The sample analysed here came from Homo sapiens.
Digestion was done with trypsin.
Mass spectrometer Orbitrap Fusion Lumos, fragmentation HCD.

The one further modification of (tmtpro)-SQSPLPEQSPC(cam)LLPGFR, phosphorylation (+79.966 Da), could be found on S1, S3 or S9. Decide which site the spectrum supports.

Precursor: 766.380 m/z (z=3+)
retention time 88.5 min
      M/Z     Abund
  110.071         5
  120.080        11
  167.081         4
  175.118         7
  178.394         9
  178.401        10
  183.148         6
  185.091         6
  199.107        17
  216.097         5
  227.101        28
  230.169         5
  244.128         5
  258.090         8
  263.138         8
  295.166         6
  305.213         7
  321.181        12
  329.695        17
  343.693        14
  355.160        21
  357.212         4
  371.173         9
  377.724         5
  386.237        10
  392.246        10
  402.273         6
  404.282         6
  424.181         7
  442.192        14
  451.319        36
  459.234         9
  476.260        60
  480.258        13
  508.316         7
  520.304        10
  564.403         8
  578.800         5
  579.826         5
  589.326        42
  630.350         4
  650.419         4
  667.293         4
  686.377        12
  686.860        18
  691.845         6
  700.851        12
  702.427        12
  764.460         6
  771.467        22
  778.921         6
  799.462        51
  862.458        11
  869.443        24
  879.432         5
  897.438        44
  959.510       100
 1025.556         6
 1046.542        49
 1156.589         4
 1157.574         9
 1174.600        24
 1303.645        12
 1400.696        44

The location is S3: (tmtpro)-SQS(ph)PLPEQSPC(cam)LLPGFR. The evidence from b1 at 392.246 and b2 at 520.304 fits S3 and not S1. b5 at 897.438, y9 at 1046.542 and y12 at 1400.696: consistent with S3, not with S9.

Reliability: very strong
Ion assignments: 120.080 F immonium, 167.081 int. SP-18, 175.118 y1, 185.091 int. SP, 199.107 int. PE-28, 216.097 int. QS, 227.101 int. PE, 258.090 int. PC(cam), 305.213 cleaved tag, 355.160 int. PEQ, 371.173 int. PC(cam)L, 392.246 b1, 442.192 int. PEQS, 459.234 y4-17, 476.260 y4, 480.258 y8^2, 520.304 b2, 578.800 y10-18^2, 589.326 b3-98, 686.377 b4-98, 691.845 y12-18^2, 700.851 y12^2, 702.427 y6, 799.462 b5-98, 862.458 y7, 869.443 a5, 879.432 b5-18, 897.438 b5, 959.510 y8, 1025.556 b7-98, 1046.542 y9, 1156.589 y10-18, 1157.574 y10-17, 1174.600 y10, 1303.645 y11, 1400.696 y12